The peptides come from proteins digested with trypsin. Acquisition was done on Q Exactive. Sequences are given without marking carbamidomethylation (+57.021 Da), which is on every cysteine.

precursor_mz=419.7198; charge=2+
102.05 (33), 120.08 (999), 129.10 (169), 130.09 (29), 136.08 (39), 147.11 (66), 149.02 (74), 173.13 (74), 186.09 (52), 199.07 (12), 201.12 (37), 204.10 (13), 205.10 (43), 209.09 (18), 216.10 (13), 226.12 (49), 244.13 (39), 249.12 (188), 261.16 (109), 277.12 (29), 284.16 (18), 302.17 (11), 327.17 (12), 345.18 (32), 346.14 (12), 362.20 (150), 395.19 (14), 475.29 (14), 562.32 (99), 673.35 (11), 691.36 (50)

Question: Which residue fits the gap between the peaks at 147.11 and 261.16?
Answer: Gap: 114.05 | Match: asparagine (N) | Residue mass: 114.04

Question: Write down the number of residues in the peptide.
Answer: It contains 7 residues.

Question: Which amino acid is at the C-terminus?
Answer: K (lysine).

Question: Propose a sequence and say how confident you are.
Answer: FESITNK
Estimated confidence: confident
Alternatives: none

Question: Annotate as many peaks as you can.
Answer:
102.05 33 ?
120.08 999 immonium F
129.10 169 y(1)-18
130.09 29 y(1)-17
136.08 39 ?
147.11 66 y(1)
149.02 74 ?
173.13 74 internal-SI-28
186.09 52 ?
199.07 12 ?
201.12 37 internal-SI
204.10 13 ?
205.10 43 ?
209.09 18 ?
216.10 13 internal-TN
226.12 49 ?
244.13 39 y(2)-17
249.12 188 a(2)
261.16 109 y(2)
277.12 29 b(2)
284.16 18 internal-SIT-18
302.17 11 internal-SIT
327.17 12 ?
345.18 32 y(3)-17
346.14 12 b(3)-18
362.20 150 y(3)
395.19 14 ?
475.29 14 y(4)
562.32 99 y(5)
673.35 11 y(6)-18
691.36 50 y(6)